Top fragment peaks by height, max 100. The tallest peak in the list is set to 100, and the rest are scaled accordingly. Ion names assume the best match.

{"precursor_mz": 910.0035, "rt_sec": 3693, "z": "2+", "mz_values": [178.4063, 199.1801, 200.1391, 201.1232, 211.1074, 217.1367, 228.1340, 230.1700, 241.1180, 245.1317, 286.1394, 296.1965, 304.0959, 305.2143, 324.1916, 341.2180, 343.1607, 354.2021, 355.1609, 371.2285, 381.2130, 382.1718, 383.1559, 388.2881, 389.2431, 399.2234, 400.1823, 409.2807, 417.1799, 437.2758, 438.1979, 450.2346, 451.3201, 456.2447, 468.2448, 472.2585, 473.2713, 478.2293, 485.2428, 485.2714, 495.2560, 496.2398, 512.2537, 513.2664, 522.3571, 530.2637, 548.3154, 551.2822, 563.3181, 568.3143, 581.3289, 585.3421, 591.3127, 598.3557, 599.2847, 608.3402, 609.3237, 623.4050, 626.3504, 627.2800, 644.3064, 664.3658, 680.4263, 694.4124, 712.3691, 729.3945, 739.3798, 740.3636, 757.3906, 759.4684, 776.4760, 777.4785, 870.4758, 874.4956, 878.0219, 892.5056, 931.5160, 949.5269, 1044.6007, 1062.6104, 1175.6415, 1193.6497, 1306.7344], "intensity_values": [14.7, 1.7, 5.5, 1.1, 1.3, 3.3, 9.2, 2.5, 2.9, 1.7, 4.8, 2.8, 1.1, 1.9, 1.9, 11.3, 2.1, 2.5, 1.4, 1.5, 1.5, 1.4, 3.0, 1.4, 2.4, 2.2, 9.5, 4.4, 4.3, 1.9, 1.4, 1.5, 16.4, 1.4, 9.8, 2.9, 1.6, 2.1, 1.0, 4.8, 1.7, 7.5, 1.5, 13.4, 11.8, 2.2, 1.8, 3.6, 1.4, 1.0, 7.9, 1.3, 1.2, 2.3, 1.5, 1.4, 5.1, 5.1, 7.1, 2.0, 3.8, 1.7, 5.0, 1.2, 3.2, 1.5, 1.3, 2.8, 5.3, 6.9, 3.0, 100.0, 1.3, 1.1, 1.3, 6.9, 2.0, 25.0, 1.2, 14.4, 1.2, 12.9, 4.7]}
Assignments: {"451.3201": "y1 +K[TMTpro]", "522.3571": "y2 +A", "623.4050": "y3 +T", "680.4263": "y4 +G", "777.4785": "y5 +P", "892.5056": "y6 +D", "949.5269": "y7 +G", "1062.6104": "y8 +L", "1193.6497": "y9 +M", "1306.7344": "y10 +L", "286.1394": "b3 +GDI", "400.1823": "b4 +N", "513.2664": "b5 +L", "626.3504": "b6 +L", "757.3906": "b7 +M", "870.4758": "b8 +L", "759.4684": "y5-H2O", "874.4956": "y6-H2O", "931.5160": "y7-H2O", "1044.6007": "y8-H2O", "1175.6415": "y9-H2O", "382.1718": "b4-H2O", "383.1559": "b4-NH3", "495.2560": "b5-H2O", "496.2398": "b5-NH3", "608.3402": "b6-H2O", "609.3237": "b6-NH3", "739.3798": "b7-H2O", "740.3636": "b7-NH3", "485.2714": "a5", "598.3557": "a6", "729.3945": "a7", "200.1391": "int IN-CO", "217.1367": "int LM-CO", "228.1340": "int IN", "245.1317": "int LM", "341.2180": "int INL", "343.1607": "int DIN", "417.1799": "int MLGD", "456.2447": "int DINL", "472.2585": "int NLLM", "305.2143": "whole tag"}
Likeliest peptide: GDINLLMLGDPGTAK[TMTpro] [99%]
Mods: a TMTpro tag on K15
Mass error: +2.3 ppm
Explained intensity: 76%
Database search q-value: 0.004
Protein: DNA replication licensing factor MCM5 (MCM5, P33992)
Taxon: Homo sapiens

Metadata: The sample is from Homo sapiens. The sample was digested using trypsin. Spectra from Orbitrap Fusion Lumos, fragmentation method HCD.